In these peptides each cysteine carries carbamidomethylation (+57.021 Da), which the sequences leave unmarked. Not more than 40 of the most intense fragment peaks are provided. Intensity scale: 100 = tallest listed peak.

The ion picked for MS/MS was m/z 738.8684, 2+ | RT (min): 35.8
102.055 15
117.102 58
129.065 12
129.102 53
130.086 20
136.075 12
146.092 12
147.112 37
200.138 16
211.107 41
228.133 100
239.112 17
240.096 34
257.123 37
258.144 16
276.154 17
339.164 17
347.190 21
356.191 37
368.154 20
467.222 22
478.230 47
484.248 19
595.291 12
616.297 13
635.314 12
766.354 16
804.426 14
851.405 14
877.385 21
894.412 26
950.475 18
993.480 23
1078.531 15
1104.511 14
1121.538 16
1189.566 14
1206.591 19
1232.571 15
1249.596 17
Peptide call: VQQQVQMR(cit)MAEK - strong, 90%
PTMs: citrullination on R8
Elemental formula: C60H105N19O20S2
Mass error: -0.2 ppm
Explained intensity: 72%
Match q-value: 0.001
Source protein: Plakophilin 3a (PKP3, A0A671U3G5)
Position in protein: 47-58
Species: Sparus aurata
Neutral mass: 1475.722 Da
Residues whose order the peaks leave open: V1-Q2
Assignments: 102.06 E immonium | 129.10 y1-H2O | 130.09 y1-NH3 | 147.11 y1 | 200.14 a2 | 211.11 b2-NH3 | 228.13 b2 | 257.12 internal QQ | 258.14 y2-H2O | 276.15 y2 | 339.16 b3-NH3 | 347.19 y3 | 356.19 b3 | 467.22 b4-NH3 | 478.23 y4 | 484.25 b4 | 616.30 y10-H2O^2 | 635.31 y5 | 766.35 y6 | 877.39 y7-NH3 | 894.41 y7 | 993.48 y8 | 1104.51 y9-NH3 | 1121.54 y9 | 1232.57 y10-NH3 | 1249.60 y10

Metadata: Sample: Sparus aurata. Digestion protease: trypsin. Spectra from Q Exactive.